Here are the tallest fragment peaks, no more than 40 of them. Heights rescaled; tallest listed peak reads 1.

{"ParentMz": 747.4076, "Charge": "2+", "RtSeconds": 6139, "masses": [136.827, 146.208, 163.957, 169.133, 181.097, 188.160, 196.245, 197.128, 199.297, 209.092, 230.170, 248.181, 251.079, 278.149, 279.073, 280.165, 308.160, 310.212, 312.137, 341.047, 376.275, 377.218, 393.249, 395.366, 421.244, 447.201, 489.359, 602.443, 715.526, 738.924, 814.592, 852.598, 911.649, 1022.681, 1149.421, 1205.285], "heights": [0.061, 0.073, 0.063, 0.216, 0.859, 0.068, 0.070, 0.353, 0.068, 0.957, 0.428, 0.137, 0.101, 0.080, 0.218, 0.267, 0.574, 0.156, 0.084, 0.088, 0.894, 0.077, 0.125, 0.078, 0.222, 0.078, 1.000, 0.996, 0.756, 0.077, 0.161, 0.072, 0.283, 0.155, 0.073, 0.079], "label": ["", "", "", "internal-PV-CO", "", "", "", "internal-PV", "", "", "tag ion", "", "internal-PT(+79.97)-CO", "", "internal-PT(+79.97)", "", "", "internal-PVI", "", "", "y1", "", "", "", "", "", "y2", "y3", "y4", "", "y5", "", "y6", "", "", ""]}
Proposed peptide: (+42.01)-MMPT(+79.97)PVILLK(+229.16), 99%
Monoisotopic mass: 1492.8001 Da; Precursor mass error: +0.3 ppm; Bond coverage: 6 of 9; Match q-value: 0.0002; Protein: T-complex protein 1 subunit eta (CCT7, Q99832); Residues: 1-10

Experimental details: The sample analysed here came from Homo sapiens. Cells treated with JPH203 for 1 day; proteins digested, TMT-labelled, phosphopeptides enriched by immobilized metal affinity chromatography (IMAC) or whole proteome analysed; fractionated; LC-MS/MS on Q Exactive with MS2-based TMT quantitation. The sample: strain: KKU-213; material: biliary tract cancer cells; extract: IMAC phosphopeptide enrichment. The proteins were cleaved with trypsin. Analysis was carried out on Q Exactive.